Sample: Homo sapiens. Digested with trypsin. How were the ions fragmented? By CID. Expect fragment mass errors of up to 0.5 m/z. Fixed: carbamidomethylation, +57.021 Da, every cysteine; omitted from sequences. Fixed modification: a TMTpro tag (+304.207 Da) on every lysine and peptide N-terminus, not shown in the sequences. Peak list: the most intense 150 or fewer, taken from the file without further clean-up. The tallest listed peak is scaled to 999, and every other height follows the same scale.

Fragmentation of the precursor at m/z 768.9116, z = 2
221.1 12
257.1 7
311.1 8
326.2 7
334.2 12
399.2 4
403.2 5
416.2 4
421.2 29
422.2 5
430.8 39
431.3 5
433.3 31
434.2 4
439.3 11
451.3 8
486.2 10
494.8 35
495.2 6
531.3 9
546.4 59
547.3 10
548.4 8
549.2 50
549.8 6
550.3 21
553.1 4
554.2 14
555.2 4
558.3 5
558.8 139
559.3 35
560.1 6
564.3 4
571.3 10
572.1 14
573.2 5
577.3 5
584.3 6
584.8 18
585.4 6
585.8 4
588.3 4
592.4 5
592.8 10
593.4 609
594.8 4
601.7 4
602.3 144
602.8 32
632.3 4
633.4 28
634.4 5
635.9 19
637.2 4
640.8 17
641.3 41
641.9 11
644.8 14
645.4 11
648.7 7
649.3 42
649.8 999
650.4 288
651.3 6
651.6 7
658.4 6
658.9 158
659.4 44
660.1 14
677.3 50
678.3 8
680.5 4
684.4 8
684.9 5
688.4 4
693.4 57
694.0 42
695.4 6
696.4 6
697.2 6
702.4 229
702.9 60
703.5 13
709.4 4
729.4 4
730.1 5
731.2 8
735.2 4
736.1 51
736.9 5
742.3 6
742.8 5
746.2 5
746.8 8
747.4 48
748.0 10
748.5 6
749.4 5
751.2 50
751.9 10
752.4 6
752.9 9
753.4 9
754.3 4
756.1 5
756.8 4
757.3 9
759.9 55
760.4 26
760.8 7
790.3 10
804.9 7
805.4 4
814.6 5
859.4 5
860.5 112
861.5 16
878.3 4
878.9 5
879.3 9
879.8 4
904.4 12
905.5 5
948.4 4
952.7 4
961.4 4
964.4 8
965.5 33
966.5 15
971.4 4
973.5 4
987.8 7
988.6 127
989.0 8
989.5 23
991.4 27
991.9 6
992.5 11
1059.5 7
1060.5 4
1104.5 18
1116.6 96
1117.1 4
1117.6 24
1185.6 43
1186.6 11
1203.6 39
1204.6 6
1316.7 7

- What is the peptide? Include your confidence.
  QISNLQQSISD
Confidence: 0.99

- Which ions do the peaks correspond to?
  421.2 (y4) | 422.2 (y4 M+1) | 433.3 (b1) | 434.2 (b1 M+1) | 546.4 (b2) | 547.3 (b2 M+1) | 549.2 (y5) | 633.4 (b3) | 634.4 (b3 M+1) | 659.4 (y6-H2O) | 677.3 (y6) | 678.3 (y6 M+1) | 747.4 (b4) | 759.9 (precursor-H2O²⁺) | 860.5 (b5) | 861.5 (b5 M+1) | 988.6 (b6) | 991.4 (y9) | 1116.6 (b7) | 1185.6 (b8-H2O) | 1203.6 (b8) | 1204.6 (b8 M+1)

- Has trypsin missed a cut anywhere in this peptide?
  Missed sites: 0.